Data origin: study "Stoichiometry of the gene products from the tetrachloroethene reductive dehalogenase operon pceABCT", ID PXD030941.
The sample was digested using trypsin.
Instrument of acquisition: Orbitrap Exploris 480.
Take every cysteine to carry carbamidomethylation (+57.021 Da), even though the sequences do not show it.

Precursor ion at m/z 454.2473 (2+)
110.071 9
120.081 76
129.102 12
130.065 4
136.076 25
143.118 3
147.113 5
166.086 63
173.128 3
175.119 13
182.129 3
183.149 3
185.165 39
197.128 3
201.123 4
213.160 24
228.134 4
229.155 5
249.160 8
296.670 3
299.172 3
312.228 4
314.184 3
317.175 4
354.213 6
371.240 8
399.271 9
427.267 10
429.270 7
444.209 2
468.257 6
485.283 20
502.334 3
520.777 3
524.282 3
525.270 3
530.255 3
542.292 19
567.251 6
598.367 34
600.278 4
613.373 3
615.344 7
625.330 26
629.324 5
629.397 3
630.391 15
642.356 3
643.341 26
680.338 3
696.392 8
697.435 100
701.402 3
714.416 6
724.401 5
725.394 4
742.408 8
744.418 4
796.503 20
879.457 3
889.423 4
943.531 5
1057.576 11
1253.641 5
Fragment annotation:
120.08 immonium F
166.09 y1
182.13 b2-H2O
299.17 int. ANI
314.18 b3
399.27 a4
427.27 b4
444.21 int. NIDT
524.28 b5-H2O
525.27 b5-NH3
542.29 b5
615.34 a6
625.33 b6-H2O
643.34 b6
714.42 a7
724.40 b7-H2O
742.41 b7
Putative peptide: KANIDTVF
Reliability: high
Modifications: none; Explained intensity: 36%; Cleavages seen: 5 of 7; Observed mass: 906.480 Da; Residues the ladder does not order: K1-N3